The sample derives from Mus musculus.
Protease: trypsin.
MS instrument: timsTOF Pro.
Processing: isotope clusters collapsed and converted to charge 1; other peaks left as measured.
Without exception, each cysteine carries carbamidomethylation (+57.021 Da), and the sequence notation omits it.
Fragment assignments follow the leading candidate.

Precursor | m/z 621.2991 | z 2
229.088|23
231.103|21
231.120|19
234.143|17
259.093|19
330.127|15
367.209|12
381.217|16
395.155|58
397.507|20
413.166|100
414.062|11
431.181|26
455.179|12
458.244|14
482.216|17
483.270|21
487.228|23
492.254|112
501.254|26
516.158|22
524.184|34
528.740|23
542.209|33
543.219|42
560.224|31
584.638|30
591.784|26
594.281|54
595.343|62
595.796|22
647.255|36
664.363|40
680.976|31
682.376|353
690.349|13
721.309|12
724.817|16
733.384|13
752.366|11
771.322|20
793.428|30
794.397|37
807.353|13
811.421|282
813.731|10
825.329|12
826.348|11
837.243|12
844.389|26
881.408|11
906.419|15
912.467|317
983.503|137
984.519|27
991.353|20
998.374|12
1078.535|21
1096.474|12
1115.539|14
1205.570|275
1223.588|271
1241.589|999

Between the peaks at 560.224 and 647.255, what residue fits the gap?
Spacing 87.031 -> serine (S), residue mass 87.032.

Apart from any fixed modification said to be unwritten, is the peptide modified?
Yes, record hydroxyisobutyrylation on K7.

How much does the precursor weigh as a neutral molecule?
The expression (m/z − 1.00728) × 2 evaluates to 1240.584 Da.

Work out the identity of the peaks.
| m/z | ion |
|---|---|
| 234.143 | y2 +SK |
| 381.217 | y3 +F |
| 595.343 | y4 +K[hydroxyisobutyryl] |
| 682.376 | y5 +S |
| 811.421 | y6 +E |
| 912.467 | y7 +T |
| 983.503 | y8 +A |
| 492.254 | y8^2 |
| 259.093 | b2 +EE |
| 330.127 | b3 +A |
| 431.181 | b4 +T |
| 560.224 | b5 +E |
| 647.255 | b6 +S |
| 664.363 | y5-H2O |
| 794.397 | y6-NH3 |
| 413.166 | b4-H2O |
| 542.209 | b5-H2O |
| 1241.589 | precursor |

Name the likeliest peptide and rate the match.
EEATESK[hydroxyisobutyryl]FSK, fairly high

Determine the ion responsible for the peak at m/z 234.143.
The signal at m/z 234.143 corresponds to y2, namely the last 2 residues (SK), charge 1+.